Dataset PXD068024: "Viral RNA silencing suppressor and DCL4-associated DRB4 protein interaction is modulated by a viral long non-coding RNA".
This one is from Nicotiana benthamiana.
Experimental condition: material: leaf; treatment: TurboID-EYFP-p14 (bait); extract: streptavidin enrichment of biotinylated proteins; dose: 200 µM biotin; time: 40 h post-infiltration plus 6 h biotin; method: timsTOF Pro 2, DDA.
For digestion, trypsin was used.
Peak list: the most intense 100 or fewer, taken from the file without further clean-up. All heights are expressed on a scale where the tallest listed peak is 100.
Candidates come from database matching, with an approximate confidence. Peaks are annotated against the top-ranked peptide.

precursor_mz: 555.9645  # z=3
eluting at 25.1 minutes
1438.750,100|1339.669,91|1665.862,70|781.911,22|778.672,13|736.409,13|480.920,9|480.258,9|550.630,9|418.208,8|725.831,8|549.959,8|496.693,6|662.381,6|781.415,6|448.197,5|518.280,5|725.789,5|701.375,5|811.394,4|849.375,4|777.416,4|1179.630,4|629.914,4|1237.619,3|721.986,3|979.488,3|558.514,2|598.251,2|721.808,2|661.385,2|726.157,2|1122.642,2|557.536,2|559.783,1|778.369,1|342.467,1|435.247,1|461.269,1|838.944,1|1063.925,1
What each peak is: 461.27 is y5; 661.39 is y7 +SI; 1122.64 is y12; 1179.63 is y13 +G; 1339.67 is y14 +C[+57.0215]; 1438.75 is y15 +V; 549.96 is precursor-H2O³⁺; 1665.86 is precursor
Putative IDs:
  NIVC[+57.0215]GPGHGISIGSLGK (90%)
Calculated mass: 1664.8668 Da | Matched intensity: 62% | Backbone bonds with an ion: 6 of 16 | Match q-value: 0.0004 | Residues the ladder does not order: N1-I2, P6-I10, S11-I12, G13-K17